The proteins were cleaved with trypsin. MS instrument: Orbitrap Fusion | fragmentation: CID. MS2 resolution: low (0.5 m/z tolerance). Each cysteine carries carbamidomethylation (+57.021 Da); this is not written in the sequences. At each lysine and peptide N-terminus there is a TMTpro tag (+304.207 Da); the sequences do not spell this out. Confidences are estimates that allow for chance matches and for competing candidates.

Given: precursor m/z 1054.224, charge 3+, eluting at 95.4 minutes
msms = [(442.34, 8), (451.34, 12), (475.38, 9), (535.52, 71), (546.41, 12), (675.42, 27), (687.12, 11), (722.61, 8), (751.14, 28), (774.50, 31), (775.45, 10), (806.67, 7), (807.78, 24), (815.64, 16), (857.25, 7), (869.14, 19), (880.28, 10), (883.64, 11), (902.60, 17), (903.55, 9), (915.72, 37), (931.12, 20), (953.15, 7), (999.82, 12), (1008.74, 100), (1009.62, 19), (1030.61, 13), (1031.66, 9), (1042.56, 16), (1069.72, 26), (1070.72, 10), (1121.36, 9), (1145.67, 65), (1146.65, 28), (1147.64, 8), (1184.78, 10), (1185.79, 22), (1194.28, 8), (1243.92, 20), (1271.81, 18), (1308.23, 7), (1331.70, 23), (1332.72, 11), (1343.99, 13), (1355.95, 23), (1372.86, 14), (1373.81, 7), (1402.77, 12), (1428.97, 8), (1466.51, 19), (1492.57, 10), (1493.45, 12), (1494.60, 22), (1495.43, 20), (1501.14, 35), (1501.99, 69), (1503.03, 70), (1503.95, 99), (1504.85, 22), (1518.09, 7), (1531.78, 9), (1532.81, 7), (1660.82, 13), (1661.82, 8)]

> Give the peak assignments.
y2++ at 442.34, y1 at 451.34, b2 at 475.38, y4++ at 535.52, b3 at 546.41, b4 at 675.42, y7++ at 687.12, y8++ at 722.61, y9++ at 751.14, b5 at 774.50, b5 isotope at 775.45, y10++ at 815.64, y11++ at 880.28, y2 at 883.64, b6 at 902.60, b6 isotope at 903.55, y12++ at 915.72, y14++ at 1008.74, b7 at 1030.61, b7 isotope at 1031.66, y4 at 1069.72, y4 isotope at 1070.72, b8 at 1145.67, b8 isotope at 1146.65, y5 at 1184.78, y17++ at 1194.28, y18++ at 1243.92, y6 at 1271.81, y19++ at 1308.23, b10 at 1331.70, b10 isotope at 1332.72, y20++ at 1343.99, b21++ at 1355.95, y7 at 1372.86, y7 isotope at 1373.81, b11 at 1402.77, b12 at 1531.78, b12 isotope at 1532.81, b13 at 1660.82, b13 isotope at 1661.82

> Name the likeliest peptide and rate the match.
#1 GLAEVQQDGEAEEGATSDGEKK	very strong

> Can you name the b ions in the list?
b2, b3, b4, b5, b6, b7, b8, b10, b11, b12, b13 and b21.

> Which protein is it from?
A-kinase anchor protein 12 (AKAP12, Q02952), residues 582 to 603.